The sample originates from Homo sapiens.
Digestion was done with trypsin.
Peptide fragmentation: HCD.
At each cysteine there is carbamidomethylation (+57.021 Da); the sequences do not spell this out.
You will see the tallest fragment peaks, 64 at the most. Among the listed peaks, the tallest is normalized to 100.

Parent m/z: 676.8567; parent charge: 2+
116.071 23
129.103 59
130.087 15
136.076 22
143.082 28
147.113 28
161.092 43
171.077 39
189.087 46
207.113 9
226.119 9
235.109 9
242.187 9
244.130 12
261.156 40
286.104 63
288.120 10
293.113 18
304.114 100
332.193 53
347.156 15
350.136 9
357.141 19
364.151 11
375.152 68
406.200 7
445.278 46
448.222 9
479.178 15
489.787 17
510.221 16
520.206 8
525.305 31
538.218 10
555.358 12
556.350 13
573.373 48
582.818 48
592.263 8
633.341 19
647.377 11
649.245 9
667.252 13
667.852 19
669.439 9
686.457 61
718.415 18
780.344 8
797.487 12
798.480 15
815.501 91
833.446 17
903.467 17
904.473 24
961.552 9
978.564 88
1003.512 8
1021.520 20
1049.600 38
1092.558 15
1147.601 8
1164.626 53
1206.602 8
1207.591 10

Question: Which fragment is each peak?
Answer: 147.113 y1 +K, 261.156 y2 +N, 332.193 y3 +A, 445.278 y4 +I, 573.373 y5 +K, 686.457 y6 +L, 815.501 y7 +E, 978.564 y8 +Y, 489.787 y8++, 1049.600 y9 +A, 525.305 y9++, 1164.626 y10 +D, 582.818 y10++, 633.341 y11++ +T, 189.087 b2 +ST, 304.114 b3 +D, 375.152 b4 +A, 538.218 b5 +Y, 667.252 b6 +E, 780.344 b7 +L, 1021.520 b9 +KI, 1092.558 b10 +A, 1206.602 b11 +N, 129.103 y1-H2O, 130.087 y1-NH3, 244.130 y2-NH3, 556.350 y5-NH3, 797.487 y7-H2O, 798.480 y7-NH3, 1147.601 y10-NH3, 171.077 b2-H2O, 286.104 b3-H2O, 357.141 b4-H2O, 520.206 b5-H2O, 649.245 b6-H2O, 1003.512 b9-H2O, 161.092 a2, 347.156 a4, 510.221 a5, 667.852 precursor-H2O++, 207.113 int AY-CO, 235.109 int AY, 242.187 int LK, 288.120 int TDA, 293.113 int YE, 350.136 int DAY, 364.151 int AYE, 406.200 int YEL, 479.178 int DAYE, 136.076 imm. Y

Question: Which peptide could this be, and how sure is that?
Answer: {"STDAYELKIANK": "99%"}

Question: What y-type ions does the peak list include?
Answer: y1, y2, y3, y4, y5, y6, y7, y8, y9, y10 and y11.

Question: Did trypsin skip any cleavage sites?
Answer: 1 left uncut: after K8.

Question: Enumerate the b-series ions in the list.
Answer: b2, b3, b4, b5, b6, b7, b9, b10 and b11.